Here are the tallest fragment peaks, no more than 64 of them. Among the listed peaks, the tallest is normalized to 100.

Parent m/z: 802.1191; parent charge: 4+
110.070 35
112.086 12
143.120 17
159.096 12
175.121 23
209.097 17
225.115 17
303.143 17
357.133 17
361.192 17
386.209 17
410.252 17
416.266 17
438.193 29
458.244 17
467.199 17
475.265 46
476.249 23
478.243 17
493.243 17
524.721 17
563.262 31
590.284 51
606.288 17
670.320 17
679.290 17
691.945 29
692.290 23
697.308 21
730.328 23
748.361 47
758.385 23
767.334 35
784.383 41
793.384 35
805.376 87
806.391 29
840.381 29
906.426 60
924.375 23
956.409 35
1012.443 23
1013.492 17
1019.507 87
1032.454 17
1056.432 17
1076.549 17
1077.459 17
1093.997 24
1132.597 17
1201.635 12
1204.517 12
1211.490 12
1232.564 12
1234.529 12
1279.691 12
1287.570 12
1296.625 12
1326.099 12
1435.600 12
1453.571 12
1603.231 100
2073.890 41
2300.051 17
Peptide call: AHGGDVHC(+57.02)VDWNPHDVNYILTGSADNSVR - 90%
Modifications: carbamidomethylation on C8
Formula: C136H201N43O46S
Monoisotopic mass: 3204.4432 Da
Intensity explained: 50%
Bond coverage: 11 of 28
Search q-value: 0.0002
Neutral mass: 3204.447 Da
Order taken from the database: A1-V9, N12-Y18, S23-A24, N26-V28
Ion assignments: 110.070 is immonium H; 112.086 is immonium R-NH3; 175.121 is y1; 458.244 is y4-NH3; 467.199 is b9^2; 475.265 is y4; 524.721 is b10^2; 563.262 is int PHDVN; 590.284 is y5; 691.945 is b18^3; 748.361 is y7; 767.334 is b20^3; 805.376 is y8; 906.426 is y9; 1019.507 is y10; 1093.997 is b19^2; 1132.597 is y11; 1234.529 is b11; 1326.099 is y23-H2O^2; 1603.231 is parent^2; 2073.890 is b18; 2300.051 is b20

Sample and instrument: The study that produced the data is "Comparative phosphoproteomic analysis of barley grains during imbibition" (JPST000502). Experimental condition: organism: Hordeum vulgare; strain: Golden Promise; material: embryo; extract: phosphopeptide enrichment (HAMMOC, titania). Proteolysis: trypsin. The instrument was TripleTOF 5600.